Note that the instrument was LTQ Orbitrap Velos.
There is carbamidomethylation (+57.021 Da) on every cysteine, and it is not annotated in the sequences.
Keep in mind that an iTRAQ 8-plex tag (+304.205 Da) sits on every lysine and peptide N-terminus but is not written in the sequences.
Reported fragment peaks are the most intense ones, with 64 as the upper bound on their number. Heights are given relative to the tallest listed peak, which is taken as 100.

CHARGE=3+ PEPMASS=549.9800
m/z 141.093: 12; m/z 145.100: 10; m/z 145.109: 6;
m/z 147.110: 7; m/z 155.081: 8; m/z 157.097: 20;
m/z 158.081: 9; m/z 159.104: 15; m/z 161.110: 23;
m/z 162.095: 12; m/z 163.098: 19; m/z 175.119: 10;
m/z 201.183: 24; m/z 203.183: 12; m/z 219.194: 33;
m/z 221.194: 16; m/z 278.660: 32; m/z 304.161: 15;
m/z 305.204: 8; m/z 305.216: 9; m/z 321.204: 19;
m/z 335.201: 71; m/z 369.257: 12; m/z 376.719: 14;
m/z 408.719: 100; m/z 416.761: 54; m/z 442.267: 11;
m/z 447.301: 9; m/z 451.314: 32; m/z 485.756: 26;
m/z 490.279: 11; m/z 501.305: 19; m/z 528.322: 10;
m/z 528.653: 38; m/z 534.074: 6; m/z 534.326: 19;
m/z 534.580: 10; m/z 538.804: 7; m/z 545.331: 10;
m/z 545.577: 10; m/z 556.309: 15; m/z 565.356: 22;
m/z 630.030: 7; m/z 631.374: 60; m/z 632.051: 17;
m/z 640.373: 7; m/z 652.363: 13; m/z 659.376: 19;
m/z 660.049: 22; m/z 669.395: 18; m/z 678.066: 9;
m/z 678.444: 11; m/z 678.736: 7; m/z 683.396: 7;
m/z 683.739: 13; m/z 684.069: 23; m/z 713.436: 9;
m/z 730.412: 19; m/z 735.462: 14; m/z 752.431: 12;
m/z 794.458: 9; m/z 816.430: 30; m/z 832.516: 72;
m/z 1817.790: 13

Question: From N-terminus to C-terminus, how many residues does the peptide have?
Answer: Residue count: 9.

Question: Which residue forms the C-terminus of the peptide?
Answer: K, that is, lysine.

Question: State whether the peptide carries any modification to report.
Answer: Yes, it bears oxidation on M4.

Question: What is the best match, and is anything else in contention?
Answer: HNLM(+15.99)PGLNK [99%]

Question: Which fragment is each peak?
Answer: 155.081 int PG, 278.660 b2²⁺, 305.216 tag ion, 335.201 b3²⁺, 408.719 b4²⁺, 416.761 y5²⁺, 442.267 b1, 451.314 y1, 485.756 b6²⁺, 490.279 y6²⁺, 528.322 a2, 528.653 precursor-CH4SO³⁺, 556.309 b2, 565.356 y2, 652.363 b3-NH3, 669.395 b3, 678.444 y3, 735.462 y4, 752.431 b4-CH4SO, 816.430 b4, 832.516 y5

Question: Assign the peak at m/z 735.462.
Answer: The ion observed at m/z 735.462 is y4. It represents the last 4 residues (GLNK), charge 1+.

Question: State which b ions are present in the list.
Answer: b1, b2, b3, b4 and b6.